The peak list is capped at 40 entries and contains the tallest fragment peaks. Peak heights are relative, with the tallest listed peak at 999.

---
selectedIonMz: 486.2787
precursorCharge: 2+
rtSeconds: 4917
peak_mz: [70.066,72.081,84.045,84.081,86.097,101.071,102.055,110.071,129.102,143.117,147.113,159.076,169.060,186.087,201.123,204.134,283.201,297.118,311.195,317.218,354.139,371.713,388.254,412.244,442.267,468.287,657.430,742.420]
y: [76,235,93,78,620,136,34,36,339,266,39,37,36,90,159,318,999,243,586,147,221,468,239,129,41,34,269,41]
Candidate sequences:
1) EGQGIVALGK (0.99)
Modifications: none; Molecular formula: C42H74N12O14; Error: -2.0 ppm; Intensity explained: 53%; Backbone bonds with an ion: 5 of 9; From protein: Cytochrome c-type biogenesis protein CcmE (ccmE, Q88EX9); Taxon: Pseudomonas putida; Order taken from the database: E1-Q3, G4-V6
Fragment matches:
ion	m/z
immonium V	72.081
immonium E-H2O	84.045
immonium K-NH3	84.081
immonium L/I	86.097
immonium Q	101.071
a1	102.055
y1-H2O	129.102
y1	147.113
a2	159.076
b2-H2O	169.060
GQ internal	186.087
y2	204.134
b3-H2O	297.118
y3	317.218
b4-H2O	354.139
y4	388.254
y7	657.430

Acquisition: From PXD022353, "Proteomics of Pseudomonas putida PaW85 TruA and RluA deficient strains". The biological material was derived from Pseudomonas putida KT2440. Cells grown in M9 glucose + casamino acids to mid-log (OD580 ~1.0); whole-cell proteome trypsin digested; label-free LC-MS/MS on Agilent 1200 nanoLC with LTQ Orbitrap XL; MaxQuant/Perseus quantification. The sample: strain: PaW85 (KT2440 isogenic); material: whole cells; genotype: rluA deletion; medium: M9 glucose + casamino acids; time: mid-log phase. The digesting enzyme was trypsin. Spectrometer: LTQ Orbitrap XL.